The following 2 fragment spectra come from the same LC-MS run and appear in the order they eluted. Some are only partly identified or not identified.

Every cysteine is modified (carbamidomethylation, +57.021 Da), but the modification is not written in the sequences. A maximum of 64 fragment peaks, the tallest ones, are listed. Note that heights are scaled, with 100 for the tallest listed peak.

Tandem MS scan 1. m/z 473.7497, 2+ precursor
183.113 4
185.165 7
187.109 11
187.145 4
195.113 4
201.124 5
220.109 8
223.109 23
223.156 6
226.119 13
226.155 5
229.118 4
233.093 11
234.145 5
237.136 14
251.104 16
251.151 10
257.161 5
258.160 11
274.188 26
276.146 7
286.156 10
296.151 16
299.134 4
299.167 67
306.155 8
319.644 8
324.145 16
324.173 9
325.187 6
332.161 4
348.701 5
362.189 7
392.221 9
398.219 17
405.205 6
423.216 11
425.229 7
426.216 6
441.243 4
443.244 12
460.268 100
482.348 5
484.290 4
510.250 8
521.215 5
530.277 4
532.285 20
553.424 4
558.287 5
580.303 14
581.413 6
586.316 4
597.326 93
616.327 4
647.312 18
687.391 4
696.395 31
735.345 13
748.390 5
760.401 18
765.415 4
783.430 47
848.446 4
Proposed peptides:
1. YSVHWVR (near certain)
Identified fragments:
183.113 4 unassigned
185.165 7 unassigned
187.109 11 SV internal
187.145 4 unassigned
195.113 4 unassigned
201.124 5 unassigned
220.109 8 unassigned
223.109 23 a2+
223.156 6 unassigned
226.119 13 unassigned
226.155 5 unassigned
229.118 4 unassigned
233.093 11 b2-H2O+
234.145 5 unassigned
237.136 14 VH internal
251.104 16 b2+
251.151 10 unassigned
257.161 5 y2-NH3+
258.160 11 WV-CO internal
274.188 26 y2+
276.146 7 unassigned
286.156 10 WV internal
296.151 16 HW-CO internal
299.134 4 unassigned
299.167 67 y4++
306.155 8 unassigned
319.644 8 unassigned
324.145 16 HW internal
324.173 9 unassigned
325.187 6 unassigned
332.161 4 b3-H2O+
348.701 5 y5++
362.189 7 unassigned
392.221 9 y6++
398.219 17 unassigned
405.205 6 unassigned
423.216 11 VHW internal
425.229 7 unassigned
426.216 6 unassigned
441.243 4 unassigned
443.244 12 y3-NH3+
460.268 100 y3+
482.348 5 unassigned
484.290 4 unassigned
510.250 8 SVHW internal
521.215 5 unassigned
530.277 4 unassigned
532.285 20 unassigned
553.424 4 unassigned
558.287 5 unassigned
580.303 14 y4-NH3+
581.413 6 unassigned
586.316 4 unassigned
597.326 93 y4+
616.327 4 unassigned
647.312 18 unassigned
687.391 4 unassigned
696.395 31 y5+
735.345 13 unassigned
748.390 5 unassigned
760.401 18 unassigned
765.415 4 y6-H2O+
783.430 47 y6+
848.446 4 unassigned

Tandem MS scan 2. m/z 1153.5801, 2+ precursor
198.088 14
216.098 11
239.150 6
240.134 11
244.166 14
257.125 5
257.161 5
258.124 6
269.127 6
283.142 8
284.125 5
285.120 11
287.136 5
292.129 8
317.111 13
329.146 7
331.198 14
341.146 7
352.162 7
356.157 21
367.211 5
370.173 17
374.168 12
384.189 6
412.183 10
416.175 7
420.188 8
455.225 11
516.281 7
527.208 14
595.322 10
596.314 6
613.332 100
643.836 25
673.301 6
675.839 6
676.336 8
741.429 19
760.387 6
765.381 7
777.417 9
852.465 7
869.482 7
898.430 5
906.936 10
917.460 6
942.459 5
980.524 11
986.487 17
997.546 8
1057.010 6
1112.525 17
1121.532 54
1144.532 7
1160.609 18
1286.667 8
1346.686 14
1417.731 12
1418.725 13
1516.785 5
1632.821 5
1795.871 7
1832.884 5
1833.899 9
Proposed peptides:
1. ASQSVSNDVAWYQQKPGQSPK picked at isotope +1 (toss-up)
2. ASQDVSTTVAWYQQKPGQSPK (long shot)
The fragments do not clearly separate these candidates.
Identified fragments (top candidate):
198.088 14 SQ-H2O internal
216.098 11 SQ internal
239.150 6 unassigned
240.134 11 unassigned
244.166 14 y2+
257.125 5 QQ internal
257.161 5 QK internal
258.124 6 AW internal
269.127 6 b3-H2O+
283.142 8 PGQ internal
284.125 5 unassigned
285.120 11 unassigned
287.136 5 b3+
292.129 8 YQ internal
317.111 13 SND internal
329.146 7 NDV internal
331.198 14 y3+
341.146 7 unassigned
352.162 7 unassigned
356.157 21 b4-H2O+
367.211 5 unassigned
370.173 17 PGQS internal
374.168 12 b4+
384.189 6 unassigned
412.183 10 unassigned
416.175 7 VSND internal
420.188 8 YQQ internal
455.225 11 b5-H2O+
516.281 7 y5+
527.208 14 unassigned
595.322 10 y6-H2O+
596.314 6 y6-NH3+
613.332 100 y6+
643.836 25 unassigned
673.301 6 unassigned
675.839 6 unassigned
676.336 8 unassigned
741.429 19 y7+
760.387 6 unassigned
765.381 7 unassigned
777.417 9 unassigned
852.465 7 y8-NH3+
869.482 7 y8+
898.430 5 unassigned
906.936 10 unassigned
917.460 6 unassigned
942.459 5 unassigned
980.524 11 y9-NH3+
986.487 17 unassigned
997.546 8 y9+
1057.010 6 unassigned
1112.525 17 unassigned
1121.532 54 unassigned
1144.532 7 unassigned
1160.609 18 y10+
1286.667 8 unassigned
1346.686 14 y11+
1417.731 12 y12+
1418.725 13 y12+ isotope
1516.785 5 y13+
1632.821 5 unassigned
1795.871 7 unassigned
1832.884 5 y16+
1833.899 9 y16+ isotope

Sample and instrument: Protease: trypsin. Recorded with HCD fragmentation (instrument: Q Exactive).